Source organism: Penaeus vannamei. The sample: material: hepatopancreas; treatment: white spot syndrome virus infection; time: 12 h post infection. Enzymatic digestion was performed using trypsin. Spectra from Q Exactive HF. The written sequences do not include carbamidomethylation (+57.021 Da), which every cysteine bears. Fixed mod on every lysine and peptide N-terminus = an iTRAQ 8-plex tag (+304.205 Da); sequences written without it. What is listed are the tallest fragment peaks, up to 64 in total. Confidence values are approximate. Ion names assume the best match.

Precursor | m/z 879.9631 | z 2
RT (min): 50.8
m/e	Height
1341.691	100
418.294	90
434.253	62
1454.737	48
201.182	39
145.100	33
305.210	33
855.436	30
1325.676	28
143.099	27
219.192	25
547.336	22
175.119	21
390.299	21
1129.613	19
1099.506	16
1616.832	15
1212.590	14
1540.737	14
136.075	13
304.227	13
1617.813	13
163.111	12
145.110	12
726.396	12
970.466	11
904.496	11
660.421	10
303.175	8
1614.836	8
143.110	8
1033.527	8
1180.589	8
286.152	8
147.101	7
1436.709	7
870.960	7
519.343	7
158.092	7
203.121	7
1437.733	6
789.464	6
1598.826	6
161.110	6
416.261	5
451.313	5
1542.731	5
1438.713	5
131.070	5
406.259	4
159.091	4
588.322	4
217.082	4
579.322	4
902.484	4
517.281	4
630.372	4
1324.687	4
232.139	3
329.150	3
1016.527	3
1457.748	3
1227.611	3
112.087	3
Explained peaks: {"112.087": "imm(R-NH3)", "136.075": "imm(Y)", "158.092": "y1-NH3", "175.119": "y1", "286.152": "y3-NH3", "303.175": "y3", "305.210": "whole tag", "406.259": "a1", "416.261": "y4", "434.253": "b1", "519.343": "a2", "547.336": "b2", "579.322": "y5", "660.421": "b3", "726.396": "y6", "789.464": "b4", "855.436": "y7", "870.960": "parent-H2O++", "904.496": "b5", "970.466": "y8", "1033.527": "b6", "1099.506": "y9", "1180.589": "b7", "1212.590": "y10", "1325.676": "y11", "1438.713": "b9-H2O"}
Proposed peptides:
#1 ELLEDEFYIGAR [high]
PTMs: only the fixed ones
Molecular formula: C73[13C]7H123N18[15N]O25
Calculated mass: 1757.9143 Da
Precursor error: -1.5 ppm
Share of listed intensity explained: 38%
Bonds covered: 10 of 11
Source protein: Malic enzyme (C7M84_009761, A0A423T5V2)
Residues: 256-267
Precursor neutral mass: 1757.912 Da